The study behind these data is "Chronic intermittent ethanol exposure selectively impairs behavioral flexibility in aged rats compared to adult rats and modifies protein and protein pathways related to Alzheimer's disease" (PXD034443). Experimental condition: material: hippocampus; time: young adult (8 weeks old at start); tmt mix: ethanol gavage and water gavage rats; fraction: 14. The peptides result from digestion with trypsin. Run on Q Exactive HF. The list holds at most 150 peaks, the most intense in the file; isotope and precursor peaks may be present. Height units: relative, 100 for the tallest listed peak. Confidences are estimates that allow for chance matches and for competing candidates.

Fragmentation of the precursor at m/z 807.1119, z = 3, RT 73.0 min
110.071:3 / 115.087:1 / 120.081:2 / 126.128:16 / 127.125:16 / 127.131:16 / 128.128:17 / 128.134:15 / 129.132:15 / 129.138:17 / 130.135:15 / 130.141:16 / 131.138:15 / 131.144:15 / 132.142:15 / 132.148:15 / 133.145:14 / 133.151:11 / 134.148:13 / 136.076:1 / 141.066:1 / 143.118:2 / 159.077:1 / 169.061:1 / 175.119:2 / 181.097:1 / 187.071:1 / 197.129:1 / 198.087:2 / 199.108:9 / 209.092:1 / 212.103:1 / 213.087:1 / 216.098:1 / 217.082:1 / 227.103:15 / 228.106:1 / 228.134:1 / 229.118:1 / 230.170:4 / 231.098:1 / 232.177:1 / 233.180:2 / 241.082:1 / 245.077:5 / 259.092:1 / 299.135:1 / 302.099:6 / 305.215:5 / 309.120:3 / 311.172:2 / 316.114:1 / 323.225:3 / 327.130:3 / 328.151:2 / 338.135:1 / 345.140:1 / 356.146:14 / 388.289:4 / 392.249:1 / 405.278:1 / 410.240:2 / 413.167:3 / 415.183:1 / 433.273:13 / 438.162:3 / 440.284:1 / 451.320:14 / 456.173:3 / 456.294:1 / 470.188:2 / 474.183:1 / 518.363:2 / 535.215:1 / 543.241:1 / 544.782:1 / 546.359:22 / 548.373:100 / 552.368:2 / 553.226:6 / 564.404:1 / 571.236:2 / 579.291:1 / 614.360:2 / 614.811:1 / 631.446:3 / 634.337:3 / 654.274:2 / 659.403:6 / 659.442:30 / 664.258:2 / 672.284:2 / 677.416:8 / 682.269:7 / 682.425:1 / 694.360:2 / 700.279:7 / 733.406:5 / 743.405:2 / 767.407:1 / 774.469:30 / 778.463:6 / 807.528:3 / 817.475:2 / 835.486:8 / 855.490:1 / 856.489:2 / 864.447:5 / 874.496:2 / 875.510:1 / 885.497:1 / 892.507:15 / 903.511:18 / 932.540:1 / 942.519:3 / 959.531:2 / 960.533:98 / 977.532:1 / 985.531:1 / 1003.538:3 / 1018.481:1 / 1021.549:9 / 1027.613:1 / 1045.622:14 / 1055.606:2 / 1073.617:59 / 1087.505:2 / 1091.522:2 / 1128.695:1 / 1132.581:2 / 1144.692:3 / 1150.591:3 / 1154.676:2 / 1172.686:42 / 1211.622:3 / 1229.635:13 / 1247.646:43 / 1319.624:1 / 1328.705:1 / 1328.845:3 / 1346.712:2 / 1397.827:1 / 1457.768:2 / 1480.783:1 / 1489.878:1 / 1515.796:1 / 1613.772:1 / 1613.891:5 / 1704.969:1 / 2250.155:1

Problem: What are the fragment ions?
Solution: y1 = 451.320 | y2 = 548.373 | y3 = 677.416 | y4 = 778.463 | y5 = 835.486 | y6 = 892.507 | y7 = 1021.549 | y8 = 1150.591 | y9 = 1247.646 | y10 = 1346.712 | b1 = 433.273 | b2 = 546.359 | b3 = 659.442 | b4 = 774.469 | b5 = 903.511 | b6 = 960.533 | b7 = 1073.617 | b8 = 1172.686 | y3-H2O = 659.403 | y5-H2O = 817.475 | y6-H2O = 874.496 | y7-H2O = 1003.538 | y8-H2O = 1132.581 | y9-H2O = 1229.635 | y10-H2O = 1328.705 | b5-H2O = 885.497 | b6-H2O = 942.519 | b7-H2O = 1055.606 | b8-H2O = 1154.676 | a1 = 405.278 | a2 = 518.363 | a3 = 631.446 | a5 = 875.510 | a6 = 932.540 | a7 = 1045.622 | a8 = 1144.692 | GT-H2O internal = 141.066 | GT internal = 159.077 | EG-H2O internal = 169.061 | EG internal = 187.071 | VP internal = 197.129 | GGT-H2O internal = 198.087 | PE-CO internal = 199.108 | PE-H2O internal = 209.092 | TE-H2O internal = 213.087 | GGT internal = 216.098 | DE-CO internal = 217.082 | PE internal = 227.103 | ID internal = 229.118 | TE internal = 231.098 | EE-H2O internal = 241.082 | DE internal = 245.077 | EE internal = 259.092 | DEG internal = 302.099 | EEG internal = 316.114 | TEP internal = 328.151 | PEE-H2O internal = 338.135 | EGGT internal = 345.140 | PEE internal = 356.146 | PEEG internal = 413.167 | IDEG internal = 415.183 | PEEGG internal = 470.188 | PEEGGT internal = 571.236 | tag ion = 305.215 | reporter = 126.128 | reporter = 127.125 | reporter = 127.131 | reporter = 128.128 | reporter = 128.134 | reporter = 129.132 | reporter = 129.138 | reporter = 130.135 | reporter = 130.141 | reporter = 131.138 | reporter = 131.144 | reporter = 132.142 | reporter = 132.148 | reporter = 133.145 | reporter = 133.151 | reporter = 134.148 | PE internal iso1 = 228.106

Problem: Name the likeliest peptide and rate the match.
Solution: (tmtpro)-QLIDEGIVPEEGGTEPK(tmtpro) (confident)

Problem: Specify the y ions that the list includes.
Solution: y1, y2, y3, y4, y5, y6, y7, y8, y9 and y10.

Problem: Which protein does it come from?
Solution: Zc3hc1 protein (Zc3hc1, B2RYM6), residues 34 to 50.

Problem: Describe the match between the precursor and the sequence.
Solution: Expected m/z 807.1119; deviation 0.0 ppm.